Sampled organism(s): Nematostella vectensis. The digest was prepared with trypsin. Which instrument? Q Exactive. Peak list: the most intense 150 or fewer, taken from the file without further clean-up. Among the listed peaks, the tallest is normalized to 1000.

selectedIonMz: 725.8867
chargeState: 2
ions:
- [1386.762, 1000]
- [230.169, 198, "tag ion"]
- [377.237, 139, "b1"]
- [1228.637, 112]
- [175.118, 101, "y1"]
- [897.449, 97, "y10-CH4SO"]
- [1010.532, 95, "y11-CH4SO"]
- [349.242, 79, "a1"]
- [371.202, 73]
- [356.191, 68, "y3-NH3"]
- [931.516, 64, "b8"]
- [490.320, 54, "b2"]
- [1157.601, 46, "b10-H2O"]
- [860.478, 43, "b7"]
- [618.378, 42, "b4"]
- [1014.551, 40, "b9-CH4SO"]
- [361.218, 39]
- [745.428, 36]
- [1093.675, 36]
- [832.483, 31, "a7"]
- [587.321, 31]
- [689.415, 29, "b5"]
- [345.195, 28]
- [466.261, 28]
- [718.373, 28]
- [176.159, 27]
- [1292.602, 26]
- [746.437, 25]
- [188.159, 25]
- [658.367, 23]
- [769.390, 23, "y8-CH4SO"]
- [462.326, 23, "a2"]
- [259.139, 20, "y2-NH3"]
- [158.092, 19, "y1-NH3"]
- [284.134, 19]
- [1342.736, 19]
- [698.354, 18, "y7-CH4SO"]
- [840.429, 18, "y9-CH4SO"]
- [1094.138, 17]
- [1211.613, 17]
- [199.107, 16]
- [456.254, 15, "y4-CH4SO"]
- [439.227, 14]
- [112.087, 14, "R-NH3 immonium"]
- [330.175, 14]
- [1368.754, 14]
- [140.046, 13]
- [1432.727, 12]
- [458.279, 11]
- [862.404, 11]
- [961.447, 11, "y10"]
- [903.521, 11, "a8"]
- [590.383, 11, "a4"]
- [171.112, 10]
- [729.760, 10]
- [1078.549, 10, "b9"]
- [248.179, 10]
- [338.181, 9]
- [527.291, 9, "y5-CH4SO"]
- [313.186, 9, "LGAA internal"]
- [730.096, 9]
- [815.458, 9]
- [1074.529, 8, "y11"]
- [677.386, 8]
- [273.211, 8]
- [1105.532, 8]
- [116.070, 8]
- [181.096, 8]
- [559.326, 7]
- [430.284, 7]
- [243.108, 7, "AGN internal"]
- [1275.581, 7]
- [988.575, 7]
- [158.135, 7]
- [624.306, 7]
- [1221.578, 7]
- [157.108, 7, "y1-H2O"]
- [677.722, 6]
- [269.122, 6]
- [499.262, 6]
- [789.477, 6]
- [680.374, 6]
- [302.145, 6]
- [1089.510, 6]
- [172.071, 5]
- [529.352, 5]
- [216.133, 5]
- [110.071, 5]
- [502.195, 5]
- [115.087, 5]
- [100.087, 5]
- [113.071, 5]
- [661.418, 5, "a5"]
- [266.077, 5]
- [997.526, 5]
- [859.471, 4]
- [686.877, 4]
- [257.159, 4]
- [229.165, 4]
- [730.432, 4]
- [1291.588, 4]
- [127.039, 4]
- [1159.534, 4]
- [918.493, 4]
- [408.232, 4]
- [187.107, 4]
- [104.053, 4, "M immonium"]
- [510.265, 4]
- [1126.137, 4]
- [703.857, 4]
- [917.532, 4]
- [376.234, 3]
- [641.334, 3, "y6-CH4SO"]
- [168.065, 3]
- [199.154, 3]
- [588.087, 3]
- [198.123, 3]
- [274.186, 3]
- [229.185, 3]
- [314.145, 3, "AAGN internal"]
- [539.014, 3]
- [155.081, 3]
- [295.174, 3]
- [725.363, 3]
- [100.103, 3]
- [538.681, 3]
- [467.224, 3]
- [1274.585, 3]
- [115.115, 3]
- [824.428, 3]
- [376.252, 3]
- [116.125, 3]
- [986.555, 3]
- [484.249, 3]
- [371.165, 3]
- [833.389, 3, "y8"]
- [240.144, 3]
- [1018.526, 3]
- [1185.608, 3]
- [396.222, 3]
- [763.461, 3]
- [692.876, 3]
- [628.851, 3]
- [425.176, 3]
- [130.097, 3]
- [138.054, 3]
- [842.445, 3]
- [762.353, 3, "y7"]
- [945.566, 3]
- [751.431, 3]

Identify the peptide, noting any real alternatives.
  [+229.1629]-FLGAAGNAM[+15.9949]PTR	99%

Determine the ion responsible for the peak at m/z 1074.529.
Ion: y11. m/z: 1074.529. Corresponds to the last 11 residues (LGAAGNAMPTR), charge 1+.